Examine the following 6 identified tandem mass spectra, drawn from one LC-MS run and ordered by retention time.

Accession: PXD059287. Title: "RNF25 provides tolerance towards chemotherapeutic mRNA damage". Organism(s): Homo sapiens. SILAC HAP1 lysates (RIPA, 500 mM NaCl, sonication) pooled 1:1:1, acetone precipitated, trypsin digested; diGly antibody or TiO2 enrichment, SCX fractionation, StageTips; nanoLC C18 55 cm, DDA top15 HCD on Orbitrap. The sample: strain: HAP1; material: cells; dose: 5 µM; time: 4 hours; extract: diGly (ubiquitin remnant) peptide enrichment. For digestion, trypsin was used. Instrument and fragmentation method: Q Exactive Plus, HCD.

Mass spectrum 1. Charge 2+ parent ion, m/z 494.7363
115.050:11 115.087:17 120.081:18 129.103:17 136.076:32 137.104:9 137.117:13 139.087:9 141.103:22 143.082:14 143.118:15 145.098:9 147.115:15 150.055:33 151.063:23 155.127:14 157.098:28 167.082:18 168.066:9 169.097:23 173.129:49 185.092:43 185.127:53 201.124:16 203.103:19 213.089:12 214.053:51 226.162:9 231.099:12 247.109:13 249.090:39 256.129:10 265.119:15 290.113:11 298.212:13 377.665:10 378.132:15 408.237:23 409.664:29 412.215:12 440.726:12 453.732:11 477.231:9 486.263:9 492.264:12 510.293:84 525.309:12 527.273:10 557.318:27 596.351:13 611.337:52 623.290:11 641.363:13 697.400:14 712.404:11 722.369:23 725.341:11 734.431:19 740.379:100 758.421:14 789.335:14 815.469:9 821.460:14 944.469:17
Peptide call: TM(ox)ETPLDR(+10) (confidence 98%)
Backbone bonds with an ion: 4 of 7
Species: Homo sapiens
Fragment assignments: 185.13 = y1, 510.29 = y4, 611.34 = y5, 740.38 = y6, 249.09 = b2, 378.13 = b3, 722.37 = y6-H2O, 185.09 = b2-CH4SO

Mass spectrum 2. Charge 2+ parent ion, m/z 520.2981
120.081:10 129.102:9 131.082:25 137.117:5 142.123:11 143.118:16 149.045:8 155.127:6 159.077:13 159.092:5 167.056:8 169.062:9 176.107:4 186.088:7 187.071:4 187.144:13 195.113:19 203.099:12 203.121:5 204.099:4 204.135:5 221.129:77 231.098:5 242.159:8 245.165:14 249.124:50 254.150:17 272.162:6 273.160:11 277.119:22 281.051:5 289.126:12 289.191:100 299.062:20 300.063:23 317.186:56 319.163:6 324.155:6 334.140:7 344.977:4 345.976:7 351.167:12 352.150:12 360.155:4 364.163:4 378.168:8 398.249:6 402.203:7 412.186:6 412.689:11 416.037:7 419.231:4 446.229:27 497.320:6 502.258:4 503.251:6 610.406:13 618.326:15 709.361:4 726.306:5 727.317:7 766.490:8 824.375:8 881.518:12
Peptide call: SADGVIVSGVK(+8) (confidence 90%)
Backbone bonds with an ion: 6 of 10
Species: Homo sapiens
Fragment assignments: 155.13 = y1, 398.25 = y4, 497.32 = y5, 610.41 = y6, 766.49 = y8, 881.52 = y9, 159.08 = b2, 137.12 = y1-H2O, 412.19 = b5-H2O, 131.08 = a2

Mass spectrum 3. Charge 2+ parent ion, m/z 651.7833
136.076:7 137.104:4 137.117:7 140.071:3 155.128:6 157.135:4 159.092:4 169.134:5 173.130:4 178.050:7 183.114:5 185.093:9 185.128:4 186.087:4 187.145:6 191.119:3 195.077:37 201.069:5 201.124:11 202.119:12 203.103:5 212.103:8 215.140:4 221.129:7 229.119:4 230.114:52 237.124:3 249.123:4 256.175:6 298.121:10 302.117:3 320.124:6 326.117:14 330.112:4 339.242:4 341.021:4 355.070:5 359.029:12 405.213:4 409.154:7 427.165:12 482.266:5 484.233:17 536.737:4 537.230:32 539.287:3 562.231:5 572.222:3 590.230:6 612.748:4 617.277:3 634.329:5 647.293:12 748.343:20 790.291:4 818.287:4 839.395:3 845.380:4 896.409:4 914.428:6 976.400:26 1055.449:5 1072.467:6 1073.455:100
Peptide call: TQPC[+125.0477]TYC[+125.0477]TK[+8.0142] (confidence 90%)
Species: Homo sapiens
Fragment assignments: 155.13 = y1, 256.18 = y2, 484.23 = y3, 647.29 = y4, 748.34 = y5, 976.40 = y6, 1073.46 = y7, 537.23 = y7 2+, 230.11 = b2, 137.12 = y1-H2O, 1055.45 = y7-H2O, 212.10 = b2-H2O, 202.12 = a2, 298.12 = PC[+125.0477]-CO internal, 302.12 = C[+125.0477]T-CO internal, 326.12 = PC[+125.0477] internal, 330.11 = C[+125.0477]T internal, 409.15 = PC[+125.0477]T-H2O internal, 427.17 = PC[+125.0477]T internal, 590.23 = PC[+125.0477]TY internal, 818.29 = PC[+125.0477]TYC[+125.0477] internal, 136.08 = Imm-Y

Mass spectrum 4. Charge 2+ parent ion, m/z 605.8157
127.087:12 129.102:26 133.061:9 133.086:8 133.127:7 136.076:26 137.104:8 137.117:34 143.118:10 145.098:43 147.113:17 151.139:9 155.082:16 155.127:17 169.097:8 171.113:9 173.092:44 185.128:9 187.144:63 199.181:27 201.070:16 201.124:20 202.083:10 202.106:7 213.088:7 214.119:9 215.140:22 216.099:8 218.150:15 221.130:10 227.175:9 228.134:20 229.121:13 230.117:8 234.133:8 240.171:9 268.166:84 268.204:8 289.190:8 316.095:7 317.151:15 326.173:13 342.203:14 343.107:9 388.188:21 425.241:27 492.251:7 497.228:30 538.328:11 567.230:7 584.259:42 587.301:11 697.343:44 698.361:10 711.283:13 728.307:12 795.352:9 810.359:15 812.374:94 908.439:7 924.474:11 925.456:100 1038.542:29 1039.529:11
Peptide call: ATILDLSC[+125.0477]NK[+8.0142] (confidence 90%)
Species: Homo sapiens
Fragment assignments: 155.13 = y1, 497.23 = y3, 584.26 = y4, 697.34 = y5, 812.37 = y6, 925.46 = y7, 1038.54 = y8, 173.09 = b2, 137.12 = y1-H2O, 567.23 = y4-NH3, 795.35 = y6-NH3, 908.44 = y7-NH3, 155.08 = b2-H2O, 268.17 = b3-H2O, 145.10 = a2, 187.14 = TI-CO internal, 199.18 = IL-CO internal, 201.12 = LS internal, 215.14 = TI internal, 227.18 = IL internal, 229.12 = LD internal, 316.10 = SC[+125.0477] internal, 342.20 = ILD internal, 343.11 = C[+125.0477]N internal

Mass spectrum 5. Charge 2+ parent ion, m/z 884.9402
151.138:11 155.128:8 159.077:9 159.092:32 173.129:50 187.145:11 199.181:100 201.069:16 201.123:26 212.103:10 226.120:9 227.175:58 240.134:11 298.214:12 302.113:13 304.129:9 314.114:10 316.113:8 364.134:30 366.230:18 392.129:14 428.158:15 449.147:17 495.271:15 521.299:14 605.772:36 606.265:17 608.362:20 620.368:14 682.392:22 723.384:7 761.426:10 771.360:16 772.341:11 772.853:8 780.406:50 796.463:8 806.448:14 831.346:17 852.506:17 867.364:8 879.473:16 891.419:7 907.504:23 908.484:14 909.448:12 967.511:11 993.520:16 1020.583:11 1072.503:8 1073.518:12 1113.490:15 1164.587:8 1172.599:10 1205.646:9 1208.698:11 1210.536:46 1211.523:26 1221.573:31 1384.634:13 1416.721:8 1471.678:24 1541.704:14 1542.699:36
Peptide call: LIASYC[+125.0477]NVGDIEGASK[+4.0251] (confidence 90%)
Species: Homo sapiens
Fragment assignments: 151.14 = y1, 366.23 = y4, 495.27 = y5, 608.36 = y6, 723.38 = y7, 780.41 = y8, 879.47 = y9, 993.52 = y10, 1221.57 = y11, 1384.63 = y12, 1471.68 = y13, 1542.70 = y14, 227.18 = b2, 298.21 = b3, 199.18 = a2

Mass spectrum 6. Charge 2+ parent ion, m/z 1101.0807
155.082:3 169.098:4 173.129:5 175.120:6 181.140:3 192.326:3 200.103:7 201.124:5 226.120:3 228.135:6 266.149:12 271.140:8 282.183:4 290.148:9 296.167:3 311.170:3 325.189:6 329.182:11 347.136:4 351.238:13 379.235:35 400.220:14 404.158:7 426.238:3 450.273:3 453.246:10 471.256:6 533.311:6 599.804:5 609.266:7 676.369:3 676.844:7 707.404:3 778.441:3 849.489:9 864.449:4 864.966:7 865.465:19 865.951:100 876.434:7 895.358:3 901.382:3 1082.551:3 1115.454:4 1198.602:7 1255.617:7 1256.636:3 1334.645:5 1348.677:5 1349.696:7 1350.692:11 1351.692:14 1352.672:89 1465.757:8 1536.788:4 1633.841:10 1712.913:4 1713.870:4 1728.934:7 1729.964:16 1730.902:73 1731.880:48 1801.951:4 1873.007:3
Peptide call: TVQAAPPALPGPPGAPVNMYSR(+10) (confidence 99%)
Backbone bonds with an ion: 11 of 21
Species: Homo sapiens
Fragment assignments: 876.43 = y7, 1198.60 = y11, 599.80 = y11 2+, 1255.62 = y12, 1352.67 = y13, 676.84 = y13 2+, 1465.76 = y14, 1536.79 = y15, 1633.84 = y16, 1730.90 = y17, 865.95 = y17 2+, 1801.95 = y18, 201.12 = b2, 329.18 = b3, 400.22 = b4, 471.26 = b5, 849.49 = b9, 1334.65 = y13-H2O, 1712.91 = y17-H2O, 1713.87 = y17-NH3, 311.17 = b3-H2O, 453.25 = b5-H2O, 173.13 = a2, 155.08 = PG internal, 169.10 = AP internal, 200.10 = QA internal, 226.12 = PGA internal, 228.14 = VQ internal, 266.15 = APP internal, 271.14 = QAA internal, 282.18 = PAL internal, 325.19 = GAPV internal, 379.24 = PPAL internal, 533.31 = PPALPG internal